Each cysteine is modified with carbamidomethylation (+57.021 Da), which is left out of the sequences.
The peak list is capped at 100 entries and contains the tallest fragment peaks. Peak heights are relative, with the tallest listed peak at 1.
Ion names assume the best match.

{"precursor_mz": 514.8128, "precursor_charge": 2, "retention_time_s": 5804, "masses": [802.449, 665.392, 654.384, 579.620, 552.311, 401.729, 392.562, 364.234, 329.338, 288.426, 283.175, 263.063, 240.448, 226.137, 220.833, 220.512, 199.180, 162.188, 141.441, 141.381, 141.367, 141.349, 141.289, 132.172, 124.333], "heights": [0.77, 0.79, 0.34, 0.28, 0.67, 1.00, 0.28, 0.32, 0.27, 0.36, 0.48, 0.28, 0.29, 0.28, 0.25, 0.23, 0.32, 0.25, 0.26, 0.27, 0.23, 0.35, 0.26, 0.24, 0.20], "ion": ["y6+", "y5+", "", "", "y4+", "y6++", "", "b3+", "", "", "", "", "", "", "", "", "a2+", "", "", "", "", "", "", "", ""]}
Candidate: LLHIEELR(+6.02)
Certainty: 70%
Next best: other - 30%
Observed mass: 1027.611 Da

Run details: Organism(s): Homo sapiens. Triplex SILAC HEK293T, PP7-tagged RNA baits captured with PCP-3xFLAG on M2 FLAG beads; on-bead DTT reduction and trypsin digestion; 50 cm PepMap C18 nano-LC, 180 min gradient; Orbitrap Fusion. Sample conditions: strain: HEK293T; material: cells; extract: FLAG pull-down of PP7-tagged RNA. The digestion used trypsin. How were the spectra acquired? On Orbitrap Fusion, using HCD.